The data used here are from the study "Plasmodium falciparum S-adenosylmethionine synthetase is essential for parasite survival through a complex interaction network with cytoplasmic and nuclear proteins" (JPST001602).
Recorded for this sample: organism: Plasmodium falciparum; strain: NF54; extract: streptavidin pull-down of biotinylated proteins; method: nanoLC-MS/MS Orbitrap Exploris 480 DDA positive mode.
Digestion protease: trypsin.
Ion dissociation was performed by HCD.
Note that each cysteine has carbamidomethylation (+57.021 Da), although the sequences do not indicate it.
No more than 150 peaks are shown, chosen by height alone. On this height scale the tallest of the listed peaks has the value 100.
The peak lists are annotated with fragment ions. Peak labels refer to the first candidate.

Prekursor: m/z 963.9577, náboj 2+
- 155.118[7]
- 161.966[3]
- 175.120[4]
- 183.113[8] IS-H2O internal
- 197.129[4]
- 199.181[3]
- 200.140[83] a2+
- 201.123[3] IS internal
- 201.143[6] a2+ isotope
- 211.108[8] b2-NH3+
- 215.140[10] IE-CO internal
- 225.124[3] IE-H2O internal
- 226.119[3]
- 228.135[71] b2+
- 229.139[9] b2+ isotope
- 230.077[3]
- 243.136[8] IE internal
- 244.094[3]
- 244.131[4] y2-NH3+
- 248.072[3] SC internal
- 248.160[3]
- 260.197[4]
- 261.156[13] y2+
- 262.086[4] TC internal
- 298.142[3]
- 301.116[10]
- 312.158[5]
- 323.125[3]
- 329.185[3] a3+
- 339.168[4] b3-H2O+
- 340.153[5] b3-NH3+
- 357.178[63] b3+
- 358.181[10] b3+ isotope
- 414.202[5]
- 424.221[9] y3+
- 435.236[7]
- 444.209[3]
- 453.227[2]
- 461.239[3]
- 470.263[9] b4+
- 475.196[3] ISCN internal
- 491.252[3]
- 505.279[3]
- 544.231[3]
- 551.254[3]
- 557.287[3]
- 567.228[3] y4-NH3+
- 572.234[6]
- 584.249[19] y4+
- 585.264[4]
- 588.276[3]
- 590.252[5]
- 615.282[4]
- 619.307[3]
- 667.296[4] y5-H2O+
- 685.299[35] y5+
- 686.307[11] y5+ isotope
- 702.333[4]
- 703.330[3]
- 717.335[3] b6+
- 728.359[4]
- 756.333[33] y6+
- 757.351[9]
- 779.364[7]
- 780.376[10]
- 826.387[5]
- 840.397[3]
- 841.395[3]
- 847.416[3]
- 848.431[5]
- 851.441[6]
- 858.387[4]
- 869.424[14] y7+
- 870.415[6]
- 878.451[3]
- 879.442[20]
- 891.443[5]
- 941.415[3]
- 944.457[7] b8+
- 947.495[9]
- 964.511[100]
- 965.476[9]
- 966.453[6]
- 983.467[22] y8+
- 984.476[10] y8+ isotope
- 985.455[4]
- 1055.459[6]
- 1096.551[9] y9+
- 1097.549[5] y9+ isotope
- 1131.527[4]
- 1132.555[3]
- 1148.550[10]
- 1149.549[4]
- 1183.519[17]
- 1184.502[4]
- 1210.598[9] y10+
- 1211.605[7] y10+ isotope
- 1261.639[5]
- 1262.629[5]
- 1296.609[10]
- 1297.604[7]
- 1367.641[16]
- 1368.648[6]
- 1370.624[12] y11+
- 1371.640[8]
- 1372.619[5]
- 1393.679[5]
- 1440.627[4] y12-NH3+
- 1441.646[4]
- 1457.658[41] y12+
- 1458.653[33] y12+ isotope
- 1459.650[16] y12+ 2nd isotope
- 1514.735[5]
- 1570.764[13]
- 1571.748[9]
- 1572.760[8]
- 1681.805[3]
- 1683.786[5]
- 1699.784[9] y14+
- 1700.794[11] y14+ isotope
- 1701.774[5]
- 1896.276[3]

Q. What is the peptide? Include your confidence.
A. NIEISCNLNLATCYNK
Confidence: 99%

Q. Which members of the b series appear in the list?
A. b2, b3, b4, b6 and b8.